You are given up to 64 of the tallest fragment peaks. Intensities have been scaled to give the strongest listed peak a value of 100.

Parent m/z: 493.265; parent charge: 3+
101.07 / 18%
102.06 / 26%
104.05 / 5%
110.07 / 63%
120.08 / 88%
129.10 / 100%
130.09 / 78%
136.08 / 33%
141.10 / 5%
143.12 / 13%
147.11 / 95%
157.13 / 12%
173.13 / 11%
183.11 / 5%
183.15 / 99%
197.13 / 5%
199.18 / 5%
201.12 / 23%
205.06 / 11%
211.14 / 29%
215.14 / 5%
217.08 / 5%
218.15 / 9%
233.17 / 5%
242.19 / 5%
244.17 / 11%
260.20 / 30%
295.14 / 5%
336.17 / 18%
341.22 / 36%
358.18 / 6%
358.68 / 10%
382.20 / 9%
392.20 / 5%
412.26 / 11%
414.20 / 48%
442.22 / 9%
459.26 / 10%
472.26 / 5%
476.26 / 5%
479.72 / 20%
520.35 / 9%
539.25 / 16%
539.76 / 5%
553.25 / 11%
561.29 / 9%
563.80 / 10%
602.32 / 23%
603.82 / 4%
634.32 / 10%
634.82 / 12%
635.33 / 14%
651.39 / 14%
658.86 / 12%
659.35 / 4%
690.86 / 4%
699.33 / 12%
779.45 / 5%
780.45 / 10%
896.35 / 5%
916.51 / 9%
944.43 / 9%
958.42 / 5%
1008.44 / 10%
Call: PIM(ox)GFHQMFLLK
How sure: 99%
PTMs: oxidation on M3
Formula: C70H108N16O15S2
Calculated mass: 1476.7621 Da
Explained intensity: 69%
Backbone bonds with an ion: 10 of 11
Protein match: Nuclear transport factor 2 (NUTF2, P61970)
Location: 95-106
Taxon: Homo sapiens
Observed mass: 1476.773 Da
Peak labels: y1-H2O 129.10, a2 183.15, y1 147.11, Imm-F 120.08, y1-NH3 130.09, Imm-H 110.07, b7++ 414.20, y2 260.20, b2 211.14, y10-CH4SO++ 602.32, b8++ 479.72, Imm-Q 101.07, y10++ 13C2 635.33, y5 651.39, y11-CH4SO++ 658.86, b6 699.33, y10++ 13C 634.82, b9++ 553.25, int M(ox)G 205.06, y10++ 634.32, y4 520.35, y7 916.51, b3 358.18, y6 779.45, y2-H2O 242.19, int MFL 392.20, b8 958.42, Imm-M 104.05, y11++ 690.86

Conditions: This sample is of Homo sapiens origin. Experimental condition: method: Q Exactive, LC-MS/MS. Dissociation method: HCD.